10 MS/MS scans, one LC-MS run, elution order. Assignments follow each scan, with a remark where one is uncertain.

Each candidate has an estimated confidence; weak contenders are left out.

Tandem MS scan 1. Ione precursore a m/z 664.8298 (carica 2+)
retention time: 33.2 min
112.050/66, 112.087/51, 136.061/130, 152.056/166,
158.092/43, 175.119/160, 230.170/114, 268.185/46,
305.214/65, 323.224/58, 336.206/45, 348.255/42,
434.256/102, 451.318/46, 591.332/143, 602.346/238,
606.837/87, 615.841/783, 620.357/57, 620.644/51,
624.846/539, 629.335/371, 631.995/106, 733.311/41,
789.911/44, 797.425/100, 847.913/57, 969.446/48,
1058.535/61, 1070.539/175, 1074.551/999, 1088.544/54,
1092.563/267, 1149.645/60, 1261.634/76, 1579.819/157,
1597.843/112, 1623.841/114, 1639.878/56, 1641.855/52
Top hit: [+304.2071]-EVS[+79.9663]PQQTR
Match probability: 85%
Monoisotopic mass: 1327.6458 Da; Precursor mass error: -0.6 ppm; Intensity explained: 32%
Identified fragments:
  112.087 imm(R-NH3)
  158.092 y1-NH3+
  175.119 y1+
  305.214 intact tag
  434.256 b1+
  602.346 b3-H3PO4+
  615.841 prec-H3PO4++
  629.335 y5+
  797.425 y7-H3PO4+

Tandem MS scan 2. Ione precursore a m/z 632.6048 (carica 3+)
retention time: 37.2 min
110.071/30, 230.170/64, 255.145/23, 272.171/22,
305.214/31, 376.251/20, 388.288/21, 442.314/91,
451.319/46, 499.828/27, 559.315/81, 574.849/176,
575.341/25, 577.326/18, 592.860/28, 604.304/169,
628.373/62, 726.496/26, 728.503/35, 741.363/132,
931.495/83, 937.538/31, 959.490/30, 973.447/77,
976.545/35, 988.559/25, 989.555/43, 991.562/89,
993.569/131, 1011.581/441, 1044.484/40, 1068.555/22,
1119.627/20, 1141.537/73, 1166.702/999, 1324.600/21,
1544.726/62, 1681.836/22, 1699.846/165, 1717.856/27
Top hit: [+304.2071]-AGGS[+79.9663]PAS[+79.9663]YHGSTSPR
Match probability: 99%
Monoisotopic mass: 1894.7937 Da; Precursor mass error: -0.6 ppm; Intensity explained: 20%
Identified fragments:
  110.071 imm(H)
  255.145 y2-NH3+
  272.171 y2+
  305.214 intact tag
  376.251 b1+
  559.315 b4-H3PO4+
  604.304 y6+
  741.363 y7+
  973.447 y9-H3PO4+
  1044.484 y10-H3PO4+
  1141.537 y11-H3PO4+

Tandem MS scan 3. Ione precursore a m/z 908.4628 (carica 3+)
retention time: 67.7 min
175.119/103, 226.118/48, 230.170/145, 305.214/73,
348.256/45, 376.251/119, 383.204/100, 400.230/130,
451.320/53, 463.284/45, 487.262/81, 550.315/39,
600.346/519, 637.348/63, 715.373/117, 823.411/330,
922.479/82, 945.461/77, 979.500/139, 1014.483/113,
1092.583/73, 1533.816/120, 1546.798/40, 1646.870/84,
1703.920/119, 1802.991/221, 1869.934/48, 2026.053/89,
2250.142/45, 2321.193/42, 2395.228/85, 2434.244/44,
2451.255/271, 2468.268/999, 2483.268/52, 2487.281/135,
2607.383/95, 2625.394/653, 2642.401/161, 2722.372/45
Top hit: [+304.2071]-ASSSADVGISK[+304.2071]S[+79.9663]TEDLSPQR
Match probability: 85%
Not ruled out: [+304.2071]-ASSSADVGIS[+79.9663]K[+304.2071]STEDLSPQR, probability 10%
Monoisotopic mass: 2722.3672 Da; Precursor mass error: -0.2 ppm; Intensity explained: 49%
Identified fragments (best match):
  175.119 y1+
  226.118 int PQ
  305.214 intact tag
  348.256 a1+
  376.251 b1+
  383.204 y3-NH3+
  400.230 y3+
  463.284 b2+
  487.262 y4+
  550.315 b3+
  600.346 y5+
  637.348 b4+
  715.373 y6+
  823.411 b6+
  922.479 b7+
  945.461 y8+
  979.500 b8+
  1014.483 y9-H3PO4+
  1092.583 b9+
  1533.816 y11-H3PO4+
  1703.920 y13-H3PO4+
  1802.991 y14-H3PO4+
  2026.053 b15-H3PO4+
  2250.142 y19-H3PO4+

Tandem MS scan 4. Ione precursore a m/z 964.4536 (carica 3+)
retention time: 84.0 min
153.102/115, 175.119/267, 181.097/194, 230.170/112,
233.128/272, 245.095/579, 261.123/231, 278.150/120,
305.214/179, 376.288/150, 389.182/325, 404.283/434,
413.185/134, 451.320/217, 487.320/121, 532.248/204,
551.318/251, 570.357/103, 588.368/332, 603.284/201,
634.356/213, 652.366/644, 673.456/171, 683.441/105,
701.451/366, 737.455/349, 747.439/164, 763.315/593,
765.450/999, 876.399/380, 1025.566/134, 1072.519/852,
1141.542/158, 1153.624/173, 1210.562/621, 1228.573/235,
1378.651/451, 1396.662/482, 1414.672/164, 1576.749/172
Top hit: [+304.2071]-VM[+15.9949]TIPYQPM[+15.9949]PASS[+79.9663]PVIC[+57.0215]AGGQDR
Match probability: 95%
Monoisotopic mass: 2890.3389 Da; Precursor mass error: +0.0 ppm; Intensity explained: 79%
Identified fragments:
  175.119 y1+
  233.128 int PY-CO
  245.095 int PM[+15.9949]
  261.123 int PY
  305.214 intact tag
  376.288 a1+
  389.182 int PYQ
  404.283 b1+
  413.185 int PM[+15.9949]PA
  487.320 b2-CH4SO+
  532.248 y5+
  551.318 b2+
  588.368 b3-CH4SO+
  603.284 y6+
  634.356 b3-H2O+
  652.366 b3+
  701.451 b4-CH4SO+
  737.455 a4+
  747.439 b4-H2O+
  763.315 y7+
  765.450 b4+
  876.399 y8+
  1025.566 b6+
  1072.519 y10+
  1141.542 y11-H3PO4+
  1153.624 b7+
  1228.573 y12-H3PO4+
  1396.662 y14-H3PO4+

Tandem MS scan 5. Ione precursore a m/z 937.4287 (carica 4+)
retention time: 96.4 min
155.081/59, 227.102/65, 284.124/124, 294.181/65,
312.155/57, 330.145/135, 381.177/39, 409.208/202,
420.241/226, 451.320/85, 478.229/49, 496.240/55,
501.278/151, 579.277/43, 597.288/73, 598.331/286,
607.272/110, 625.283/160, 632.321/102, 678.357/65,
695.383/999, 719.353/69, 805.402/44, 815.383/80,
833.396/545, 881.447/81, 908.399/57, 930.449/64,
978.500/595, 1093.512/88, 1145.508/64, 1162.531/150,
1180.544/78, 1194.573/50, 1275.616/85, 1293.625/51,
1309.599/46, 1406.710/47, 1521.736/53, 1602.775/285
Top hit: [+304.2071]-DPDSNPYSLLDTS[+79.9663]EPEPPVDSEPGEPPPASAR
Match probability: 70%
Not ruled out: [+304.2071]-DPDSNPYSLLDT[+79.9663]SEPEPPVDSEPGEPPPASAR, probability 30%
Identified fragments (best match):
  155.081 int PG
  227.102 int EP
  284.124 int EPG
  294.181 int PPV
  312.155 int PVD
  381.177 int PGEP
  409.208 int PPVD
  420.241 b1+
  478.229 int PGEPP
  496.240 int PPVDS
  501.278 y5+
  598.331 y6+
  625.283 int PPVDSE
  632.321 b3+
  678.357 y7-NH3+
  695.383 y7+
  719.353 b4+
  805.402 a5+
  815.383 b5-H2O+
  833.396 b5+
  881.447 y9+
  930.449 b6+
  978.500 y10+
  1093.512 b7+
  1162.531 b8-H2O+
  1180.544 b8+
  1194.573 y12+
  1275.616 b9-H2O+
  1293.625 b9+
  1309.599 y13+
  1406.710 b10+
  1521.736 b11+
  1602.775 y16+

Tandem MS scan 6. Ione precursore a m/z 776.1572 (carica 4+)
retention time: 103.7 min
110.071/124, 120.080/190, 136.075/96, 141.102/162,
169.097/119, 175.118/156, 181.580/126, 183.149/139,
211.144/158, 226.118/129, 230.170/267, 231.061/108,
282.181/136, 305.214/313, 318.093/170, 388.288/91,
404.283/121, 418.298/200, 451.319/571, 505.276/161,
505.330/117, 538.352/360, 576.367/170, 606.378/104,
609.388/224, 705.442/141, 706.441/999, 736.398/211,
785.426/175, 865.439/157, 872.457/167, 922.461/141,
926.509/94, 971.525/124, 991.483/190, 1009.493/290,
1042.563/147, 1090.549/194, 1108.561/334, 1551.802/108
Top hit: [+304.2071]-LSAC[+57.0215]EGSVSS[+79.9663]PTLGPSSPLAIPASK[+304.2071]
Match probability: 45%
Not ruled out: [+304.2071]-LSAC[+57.0215]EGSVSSPTLGPSS[+79.9663]PLAIPASK[+304.2071], probability 35%; [+304.2071]-LSAC[+57.0215]EGSVSSPTLGPS[+79.9663]SPLAIPASK[+304.2071], probability 10%
Identified fragments (best match):
  141.102 int PA-CO
  169.097 int PA
  183.149 int PL-CO
  211.144 int PL
  282.181 int PLA
  305.214 intact tag
  418.298 b1+
  451.319 y1+
  505.330 b2+
  538.352 y2+
  576.367 b3+
  609.388 y3+
  706.441 y4+
  736.398 b4+
  865.439 b5+
  922.461 b6+
  991.483 b7-H2O+
  1009.493 b7+
  1090.549 b8-H2O+
  1108.561 b8+

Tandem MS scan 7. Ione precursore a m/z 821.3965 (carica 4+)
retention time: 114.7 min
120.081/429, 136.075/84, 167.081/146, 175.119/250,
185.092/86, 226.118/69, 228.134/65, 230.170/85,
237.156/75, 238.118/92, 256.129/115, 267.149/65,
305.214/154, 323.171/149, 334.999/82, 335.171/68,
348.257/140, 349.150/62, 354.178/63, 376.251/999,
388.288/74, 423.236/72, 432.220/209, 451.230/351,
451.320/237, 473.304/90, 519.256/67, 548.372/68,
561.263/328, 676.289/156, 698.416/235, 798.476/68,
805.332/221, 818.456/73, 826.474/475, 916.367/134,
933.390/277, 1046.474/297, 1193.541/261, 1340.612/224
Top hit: [+304.2071]-APPQQPS[+79.9663]PATTPSAVQFFLQEDEGAER
Match probability: 75%
Not ruled out: [+304.2071]-APPQQPSPATT[+79.9663]PSAVQFFLQEDEGAER, probability 15%
Identified fragments (best match):
  120.081 imm(F)
  167.081 int PS-H2O
  175.119 y1+
  185.092 int PS
  226.118 int PQ
  228.134 int VQ
  238.118 int PSA-H2O
  256.129 int PSA
  305.214 intact tag
  323.171 int PPQ
  348.257 a1+
  354.178 int PQQ
  376.251 b1+
  432.220 y4+
  451.230 int PPQQ
  473.304 b2+
  561.263 y5+
  676.289 y6+
  698.416 b4+
  798.476 a5+
  805.332 y7+
  826.474 b5+
  916.367 y8-NH3+
  933.390 y8+
  1046.474 y9+
  1193.541 y10+
  1340.612 y11+

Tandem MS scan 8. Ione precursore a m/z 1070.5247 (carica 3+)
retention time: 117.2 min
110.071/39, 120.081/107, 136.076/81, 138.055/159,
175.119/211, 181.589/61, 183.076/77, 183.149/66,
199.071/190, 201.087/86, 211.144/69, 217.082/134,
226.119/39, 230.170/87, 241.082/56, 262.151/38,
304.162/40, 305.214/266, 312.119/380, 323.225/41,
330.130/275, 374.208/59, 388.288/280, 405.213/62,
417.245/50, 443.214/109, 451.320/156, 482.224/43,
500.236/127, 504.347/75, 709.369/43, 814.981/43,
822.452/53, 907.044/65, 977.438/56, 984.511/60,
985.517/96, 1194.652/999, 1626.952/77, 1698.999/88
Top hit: [+42.0106]-ASELGAGDDGS[+79.9663]STELAK[+304.2071]PLYLQYLER
Match probability: 35%
Not ruled out: [+42.0106]-ASELGAGDDGSS[+79.9663]TELAK[+304.2071]PLYLQYLER, probability 30%; [+42.0106]-ASELGAGDDGSST[+79.9663]ELAK[+304.2071]PLYLQYLER, probability 20%
Identified fragments (best match):
  136.076 imm(Y)
  175.119 y1+
  183.076 b2-H2O+
  183.149 int PL-CO
  199.071 int SE-H2O
  201.087 b2+
  211.144 int PL
  217.082 int SE
  304.162 y2+
  305.214 intact tag
  312.119 b3-H2O+
  330.130 b3+
  374.208 int PLY
  405.213 int YLQ
  417.245 y3+
  443.214 b4+
  482.224 b5-H2O+
  500.236 b5+
  504.347 int AK[+304.2071]
  984.511 y7+
  1194.652 y9+
  1626.952 y10+

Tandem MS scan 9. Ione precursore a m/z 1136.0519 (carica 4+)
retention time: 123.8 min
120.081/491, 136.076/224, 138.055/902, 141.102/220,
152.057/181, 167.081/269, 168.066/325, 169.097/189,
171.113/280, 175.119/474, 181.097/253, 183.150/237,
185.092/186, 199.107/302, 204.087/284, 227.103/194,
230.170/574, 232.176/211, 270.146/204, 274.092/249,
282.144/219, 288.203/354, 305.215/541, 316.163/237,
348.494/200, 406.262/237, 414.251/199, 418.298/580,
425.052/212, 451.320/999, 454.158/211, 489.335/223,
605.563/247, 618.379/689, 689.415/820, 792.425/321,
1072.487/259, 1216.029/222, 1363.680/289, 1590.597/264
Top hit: [+304.2071]-LAEAPS[+79.9663]PAPTPSPTPLEDFGLQTSASPGRLS[+79.9663]PDFVEELR
Match probability: 20%
Not ruled out: [+304.2071]-LAEAPS[+79.9663]PAPTPSPTPLEDFGLQTSAS[+79.9663]PGRLSPDFVEELR, probability 10%; [+304.2071]-LAEAPS[+79.9663]PAPTPS[+79.9663]PTPLEDFGLQTSASPGRLSPDFVEELR, probability 10%
Identified fragments (best match):
  120.081 imm(F)
  175.119 y1+
  270.146 int APT
  282.144 int PSP
  288.203 y2+
  305.215 intact tag
  418.298 b1+
  489.335 b2+
  618.379 b3+
  689.415 b4+
  792.425 y6+

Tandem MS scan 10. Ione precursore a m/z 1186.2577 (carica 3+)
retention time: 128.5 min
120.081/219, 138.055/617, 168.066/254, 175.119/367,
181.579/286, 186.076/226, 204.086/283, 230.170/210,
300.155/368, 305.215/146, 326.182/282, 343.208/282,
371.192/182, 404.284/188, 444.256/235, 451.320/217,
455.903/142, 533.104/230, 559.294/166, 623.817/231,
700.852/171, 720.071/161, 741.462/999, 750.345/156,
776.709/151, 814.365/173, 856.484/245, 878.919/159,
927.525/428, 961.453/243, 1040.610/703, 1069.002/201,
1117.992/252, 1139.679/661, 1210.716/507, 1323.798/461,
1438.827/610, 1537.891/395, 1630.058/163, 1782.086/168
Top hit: [+304.2071]-VRS[+79.9663]TEEEEATESGTEVDLAVLADLALTPAR
Match probability: 70%
Not ruled out: [+304.2071]-VRST[+79.9663]EEEEATESGTEVDLAVLADLALTPAR, probability 30%
Identified fragments (best match):
  175.119 y1+
  300.155 int DLA
  305.215 intact tag
  326.182 y3-NH3+
  343.208 y3+
  371.192 int ADLA
  404.284 b1+
  444.256 y4+
  559.294 b7-H3PO4++
  623.817 b8-H3PO4++
  741.462 y7+
  814.365 b11-H2O++
  856.484 y8+
  927.525 y9+
  961.453 b15-H3PO4++
  1040.610 y10+
  1139.679 y11+
  1210.716 y12+
  1323.798 y13+
  1438.827 y14+
  1537.891 y15+

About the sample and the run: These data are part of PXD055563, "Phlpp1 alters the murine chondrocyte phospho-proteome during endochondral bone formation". The analysed material came from Mus musculus. Experimental condition: material: chondrocytes; extract: phosphopeptide enriched (Fe-NTA); fraction: 05. The digest was prepared with trypsin. MS used: Orbitrap Fusion Lumos.